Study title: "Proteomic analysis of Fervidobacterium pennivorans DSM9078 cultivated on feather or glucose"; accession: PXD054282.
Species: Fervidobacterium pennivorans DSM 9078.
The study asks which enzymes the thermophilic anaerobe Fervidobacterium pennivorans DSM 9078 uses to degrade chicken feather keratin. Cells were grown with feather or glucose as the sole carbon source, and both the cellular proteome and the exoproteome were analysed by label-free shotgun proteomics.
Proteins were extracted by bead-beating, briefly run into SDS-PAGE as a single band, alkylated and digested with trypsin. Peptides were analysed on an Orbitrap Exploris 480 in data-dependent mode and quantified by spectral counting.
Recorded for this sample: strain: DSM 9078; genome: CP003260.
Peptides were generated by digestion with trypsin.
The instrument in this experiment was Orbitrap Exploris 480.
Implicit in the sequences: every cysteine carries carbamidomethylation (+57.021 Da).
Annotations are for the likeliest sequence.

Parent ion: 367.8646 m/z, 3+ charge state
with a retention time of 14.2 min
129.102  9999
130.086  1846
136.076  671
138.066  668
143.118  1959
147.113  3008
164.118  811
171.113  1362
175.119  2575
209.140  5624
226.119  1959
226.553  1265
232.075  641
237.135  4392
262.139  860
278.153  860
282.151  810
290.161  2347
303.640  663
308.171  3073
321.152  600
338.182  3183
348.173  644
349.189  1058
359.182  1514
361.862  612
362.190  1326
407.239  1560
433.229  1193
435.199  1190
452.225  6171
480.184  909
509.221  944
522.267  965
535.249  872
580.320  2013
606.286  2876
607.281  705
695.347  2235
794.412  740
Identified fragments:
136.076	immonium Y
143.118	internal VA-CO
171.113	internal VA
175.119	y1
209.140	a2
237.135	b2
282.151	y4-NH3^2
290.161	b3-H2O
308.171	b3
321.152	y2-NH3
338.182	y2
348.173	y5^2
361.862	parent-H2O^3
362.190	parent-NH3^3
407.239	b4
433.229	y7^2
435.199	y3-NH3
452.225	y3
522.267	b5
580.320	y4
695.347	y5
794.412	y6
Possible peptides:
* HVAVDKNYR 99%
Formula: C48H76N16O14; Share of listed intensity explained: 59%; Bond coverage: 7 of 8; Protein: Acetyltransferase (Ferpe_1603, H9UDR9); Protein positions: 121-129; Species: Fervidobacterium pennivorans; Neutral mass: 1100.572 Da; Peptide ends: one end was not made by the enzyme